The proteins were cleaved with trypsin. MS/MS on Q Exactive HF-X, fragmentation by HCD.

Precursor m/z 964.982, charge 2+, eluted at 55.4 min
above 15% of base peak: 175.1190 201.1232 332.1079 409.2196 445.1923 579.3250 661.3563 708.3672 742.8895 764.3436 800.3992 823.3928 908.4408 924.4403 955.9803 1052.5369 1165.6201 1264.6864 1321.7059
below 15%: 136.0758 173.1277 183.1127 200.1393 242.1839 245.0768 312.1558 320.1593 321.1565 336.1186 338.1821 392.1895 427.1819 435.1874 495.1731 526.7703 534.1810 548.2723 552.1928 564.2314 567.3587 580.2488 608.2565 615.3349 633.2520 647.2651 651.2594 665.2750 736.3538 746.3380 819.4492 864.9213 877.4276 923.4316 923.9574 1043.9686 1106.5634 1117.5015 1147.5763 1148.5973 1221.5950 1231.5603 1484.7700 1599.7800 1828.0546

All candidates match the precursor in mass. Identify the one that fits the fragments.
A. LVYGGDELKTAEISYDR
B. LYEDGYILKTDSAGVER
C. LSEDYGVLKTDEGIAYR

LSEDYGVLKTDEGIAYR (C). b and y ion matches: 2 for A, 2 for B and 26 for C.

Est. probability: 99%
Matched peaks: 175.12 y1 +R; 338.18 y2 +Y; 409.22 y3 +A; 579.33 y5 +GI; 708.37 y6 +E; 823.39 y7 +D; 924.44 y8 +T; 1052.54 y9 +K; 526.77 y9^2+; 1165.62 y10 +L; 1264.69 y11 +V; 1321.71 y12 +G; 661.36 y12^2+; 1484.77 y13 +Y; 742.89 y13^2+; 800.40 y14^2+ +D; 864.92 y15^2+ +E; 908.44 y16^2+ +S; 201.12 b2 +LS; 445.19 b4 +ED; 608.26 b5 +Y; 665.28 b6 +G; 764.34 b7 +V; 877.43 b8 +L; 1106.56 b10 +KT; 1221.60 b11 +D; 321.16 y2-17; 392.19 y3-17; 1148.60 y10-17; 183.11 b2-18; 312.16 b3-18; 427.18 b4-18; 647.27 b6-18; 746.34 b7-18; 173.13 a2; 736.35 a7; 955.98 precursor-18^2+; 242.18 internal-LK; 245.08 internal-ED; 320.16 internal-YGV; 332.11 internal-SED; 336.12 internal-DYG; 435.19 internal-DYGV; 495.17 internal-SEDY; 136.08 imm. Y